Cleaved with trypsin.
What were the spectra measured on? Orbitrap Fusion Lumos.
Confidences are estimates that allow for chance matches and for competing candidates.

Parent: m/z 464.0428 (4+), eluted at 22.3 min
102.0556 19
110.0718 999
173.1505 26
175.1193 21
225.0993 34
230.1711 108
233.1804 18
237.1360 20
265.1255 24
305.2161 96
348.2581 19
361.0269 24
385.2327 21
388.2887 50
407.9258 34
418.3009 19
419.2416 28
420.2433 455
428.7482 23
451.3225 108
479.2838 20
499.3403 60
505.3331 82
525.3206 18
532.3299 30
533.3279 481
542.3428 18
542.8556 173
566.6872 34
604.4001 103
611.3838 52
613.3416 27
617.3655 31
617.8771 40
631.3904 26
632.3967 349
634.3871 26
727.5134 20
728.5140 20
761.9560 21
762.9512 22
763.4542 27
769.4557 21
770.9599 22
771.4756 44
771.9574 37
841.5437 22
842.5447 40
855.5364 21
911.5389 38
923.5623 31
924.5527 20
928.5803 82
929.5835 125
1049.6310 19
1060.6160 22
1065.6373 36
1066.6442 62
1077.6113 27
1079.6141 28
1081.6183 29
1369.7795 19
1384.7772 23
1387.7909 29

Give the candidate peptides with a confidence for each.
(tmtpro)-DLVHSNK(tmtpro)K(tmtpro) (confidence 99%)

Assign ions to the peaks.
[(110.07, "Imm-H"), (533.33, "b2"), (420.24, "b1"), (632.40, "b3"), (542.86, "y4^2"), (451.32, "y1"), (604.40, "a3"), (305.22, "cleaved tag"), (505.33, "a2"), (499.34, "y3^2"), (611.38, "y5^2"), (225.10, "int HS"), (407.93, "y5^3"), (634.39, "int SNK(tmtpro)"), (428.75, "b5^2"), (385.23, "b4^2"), (769.46, "b4"), (237.14, "int VH")]

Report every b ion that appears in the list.
b1, b2, b3, b4 and b5.

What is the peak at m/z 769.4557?
The peak at m/z 769.4557 belongs to b4, i.e. the first 4 residues (DLVH), charge 1+.